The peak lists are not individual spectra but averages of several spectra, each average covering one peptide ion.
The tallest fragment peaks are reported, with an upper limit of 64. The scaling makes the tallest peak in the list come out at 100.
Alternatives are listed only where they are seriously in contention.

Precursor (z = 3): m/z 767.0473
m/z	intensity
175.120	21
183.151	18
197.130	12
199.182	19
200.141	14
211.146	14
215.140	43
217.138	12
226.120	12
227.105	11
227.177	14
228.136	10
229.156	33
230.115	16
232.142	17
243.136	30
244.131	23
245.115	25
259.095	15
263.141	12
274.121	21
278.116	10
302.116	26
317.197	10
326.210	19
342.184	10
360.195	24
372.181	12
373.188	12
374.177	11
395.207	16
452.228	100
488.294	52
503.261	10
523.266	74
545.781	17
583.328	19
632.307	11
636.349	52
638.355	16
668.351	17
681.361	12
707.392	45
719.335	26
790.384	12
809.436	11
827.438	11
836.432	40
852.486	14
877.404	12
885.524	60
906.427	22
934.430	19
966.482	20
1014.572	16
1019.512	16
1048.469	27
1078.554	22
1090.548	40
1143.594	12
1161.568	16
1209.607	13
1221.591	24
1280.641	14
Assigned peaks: 175.120 [y1 +R], 232.142 [y2 +G], 395.207 [y3 +Y], 452.228 [y4 +G], 523.266 [y5 +A], 636.349 [y6 +L], 707.392 [y7 +A], 836.432 [y8 +E], 1078.554 [y10 +LE], 1209.607 [y11 +M], 1280.641 [y12 +A], 227.177 [b2 +LL], 906.427 [b8], 1019.512 [b9 +I], 1090.548 [b10 +A], 1221.591 [b11 +M], 632.307 [y12-NH3++], 199.182 [a2], 278.116 [int(GYG)], 372.181 [int(LEE)], 374.177 [int(MLE)]
Candidates:
1. LLQSGEDYIAMLEEALAGYGR [secure, 99%]
Modified residues: none; Chemical formula: C101H159N25O34S; Explained intensity: 42%; Cleavages seen: 13 of 20; From protein: RecBCD enzyme subunit RecD (recD, P04993); Location: 397-417; Protein's organism: Escherichia coli

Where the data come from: organism=Escherichia coli. How were the ions fragmented? By HCD.